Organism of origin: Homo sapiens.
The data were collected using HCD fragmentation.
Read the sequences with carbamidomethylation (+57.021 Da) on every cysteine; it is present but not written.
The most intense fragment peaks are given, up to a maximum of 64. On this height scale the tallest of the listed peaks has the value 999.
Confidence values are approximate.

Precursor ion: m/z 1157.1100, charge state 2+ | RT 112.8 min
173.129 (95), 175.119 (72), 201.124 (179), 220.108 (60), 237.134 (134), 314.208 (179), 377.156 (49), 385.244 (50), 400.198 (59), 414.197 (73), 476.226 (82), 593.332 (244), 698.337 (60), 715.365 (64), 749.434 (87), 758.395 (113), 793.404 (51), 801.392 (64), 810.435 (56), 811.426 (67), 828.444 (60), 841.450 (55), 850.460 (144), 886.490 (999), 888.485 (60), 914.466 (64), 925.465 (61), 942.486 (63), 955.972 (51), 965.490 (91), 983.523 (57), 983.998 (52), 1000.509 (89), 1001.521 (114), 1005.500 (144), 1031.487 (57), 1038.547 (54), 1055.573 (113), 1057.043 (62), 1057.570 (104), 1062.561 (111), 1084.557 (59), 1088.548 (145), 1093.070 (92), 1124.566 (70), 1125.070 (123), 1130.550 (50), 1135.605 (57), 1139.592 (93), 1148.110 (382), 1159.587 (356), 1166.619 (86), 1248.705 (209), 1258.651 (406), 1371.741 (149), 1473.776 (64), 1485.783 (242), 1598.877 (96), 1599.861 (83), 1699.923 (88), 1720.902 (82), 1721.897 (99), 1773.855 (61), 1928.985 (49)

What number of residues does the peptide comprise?
A total of 21 residues.

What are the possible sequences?
SLLANDTLNIVASDHRPFTTK (99%)

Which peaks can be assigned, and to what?
- 173.129: a2
- 201.124: b2
- 314.208: b3
- 385.244: b4
- 414.197: int. LAND
- 593.332: y5
- 698.337: b7-NH3
- 715.365: b7
- 749.434: y6
- 810.435: b8-H2O
- 811.426: b8-NH3
- 828.444: b8
- 841.450: y15-H2O++
- 850.460: y15++
- 886.490: y7
- 925.465: b9-NH3
- 942.486: b9
- 1000.509: y18++
- 1001.521: y8
- 1038.547: b10-NH3
- 1055.573: b10
- 1057.043: y19++
- 1088.548: y9
- 1148.110: precursor-H2O++
- 1159.587: y10
- 1258.651: y11
- 1371.741: y12
- 1485.783: y13
- 1598.877: y14
- 1699.923: y15
- 1720.902: b16
- 1721.897: b16 M+1
- 1928.985: y17